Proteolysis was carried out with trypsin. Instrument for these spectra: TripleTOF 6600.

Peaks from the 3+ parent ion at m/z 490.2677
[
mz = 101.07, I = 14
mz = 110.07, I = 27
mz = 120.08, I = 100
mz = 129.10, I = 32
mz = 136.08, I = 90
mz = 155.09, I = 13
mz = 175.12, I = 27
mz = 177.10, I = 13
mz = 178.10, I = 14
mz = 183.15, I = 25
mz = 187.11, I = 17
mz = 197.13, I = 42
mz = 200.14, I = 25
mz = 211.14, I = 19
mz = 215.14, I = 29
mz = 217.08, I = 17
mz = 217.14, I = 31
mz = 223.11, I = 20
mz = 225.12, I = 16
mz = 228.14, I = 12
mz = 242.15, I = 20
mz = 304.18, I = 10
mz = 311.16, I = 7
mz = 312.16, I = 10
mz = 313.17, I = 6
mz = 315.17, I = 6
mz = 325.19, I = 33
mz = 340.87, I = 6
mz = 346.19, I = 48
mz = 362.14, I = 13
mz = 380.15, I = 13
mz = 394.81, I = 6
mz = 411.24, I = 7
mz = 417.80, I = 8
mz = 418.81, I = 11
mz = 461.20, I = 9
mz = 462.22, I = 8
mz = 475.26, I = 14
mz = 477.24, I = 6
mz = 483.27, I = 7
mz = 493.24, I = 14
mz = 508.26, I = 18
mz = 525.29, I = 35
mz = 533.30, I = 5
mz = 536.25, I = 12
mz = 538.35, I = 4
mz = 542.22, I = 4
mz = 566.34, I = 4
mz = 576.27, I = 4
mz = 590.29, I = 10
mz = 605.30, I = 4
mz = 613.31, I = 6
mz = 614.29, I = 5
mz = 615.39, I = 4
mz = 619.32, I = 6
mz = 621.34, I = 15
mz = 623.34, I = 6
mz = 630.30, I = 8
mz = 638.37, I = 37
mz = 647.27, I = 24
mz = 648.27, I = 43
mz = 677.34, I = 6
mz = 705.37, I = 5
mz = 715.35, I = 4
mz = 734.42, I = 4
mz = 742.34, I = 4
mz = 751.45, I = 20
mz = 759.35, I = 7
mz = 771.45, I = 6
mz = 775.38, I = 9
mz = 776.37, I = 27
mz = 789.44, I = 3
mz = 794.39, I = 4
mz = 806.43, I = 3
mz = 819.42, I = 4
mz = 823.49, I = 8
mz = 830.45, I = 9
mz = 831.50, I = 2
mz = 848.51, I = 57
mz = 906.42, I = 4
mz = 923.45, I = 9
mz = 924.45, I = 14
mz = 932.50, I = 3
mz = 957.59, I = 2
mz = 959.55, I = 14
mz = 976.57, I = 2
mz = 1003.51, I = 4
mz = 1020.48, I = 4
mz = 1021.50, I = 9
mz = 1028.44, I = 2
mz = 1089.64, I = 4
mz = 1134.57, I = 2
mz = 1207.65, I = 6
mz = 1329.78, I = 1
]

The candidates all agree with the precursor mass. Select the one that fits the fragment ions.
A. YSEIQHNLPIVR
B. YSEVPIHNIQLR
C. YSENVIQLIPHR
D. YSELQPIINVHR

D, peptide YSELQPIINVHR. Matching the b and y ions to the spectrum gives 6 for A, 4 for B, 3 for C and 10 for D.

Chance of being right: 0.99
Identified fragments:
101.07,Q immonium
110.07,H immonium
136.08,Y immonium
175.12,y1
223.11,a2
362.14,b3-H2O
380.15,b3
411.24,y3
493.24,b4
508.26,y4-NH3
525.29,y4
621.34,y5-NH3
638.37,y5
734.42,y6-NH3
751.45,y6
831.50,y7-NH3
848.51,y7
959.55,y8-NH3
976.57,y8
1089.64,y9